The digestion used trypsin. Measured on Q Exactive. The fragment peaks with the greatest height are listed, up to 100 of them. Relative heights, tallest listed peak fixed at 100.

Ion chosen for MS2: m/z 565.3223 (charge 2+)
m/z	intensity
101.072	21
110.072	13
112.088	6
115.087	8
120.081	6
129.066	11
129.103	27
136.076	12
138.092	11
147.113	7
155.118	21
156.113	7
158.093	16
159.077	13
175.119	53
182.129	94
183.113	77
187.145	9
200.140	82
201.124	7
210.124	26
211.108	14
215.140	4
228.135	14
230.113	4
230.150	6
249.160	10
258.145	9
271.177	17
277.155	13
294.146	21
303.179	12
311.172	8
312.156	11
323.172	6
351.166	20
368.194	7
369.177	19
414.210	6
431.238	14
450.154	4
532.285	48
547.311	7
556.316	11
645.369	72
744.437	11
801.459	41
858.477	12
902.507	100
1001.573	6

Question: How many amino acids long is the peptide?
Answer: The peptide is 11 residues long.

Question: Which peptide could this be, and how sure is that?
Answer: QVTGVITQGAR - almost certain

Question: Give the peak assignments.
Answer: 101.072 = a1, 112.088 = immonium R-17, 129.066 = internal GA, 158.093 = y1-17, 159.077 = internal TG, 175.119 = y1, 183.113 = internal VT-18, 187.145 = internal IT-28, 200.140 = a2, 201.124 = internal VT, 210.124 = b2-18, 211.108 = b2-17, 215.140 = internal IT, 228.135 = b2, 230.113 = internal TQ, 258.145 = internal VTG, 303.179 = y3, 311.172 = b3-18, 312.156 = b3-17, 368.194 = b4-18, 369.177 = b4-17, 414.210 = y4-17, 431.238 = y4, 532.285 = y5, 556.316 = p-18(2+), 645.369 = y6, 744.437 = y7, 801.459 = y8, 902.507 = y9, 1001.573 = y10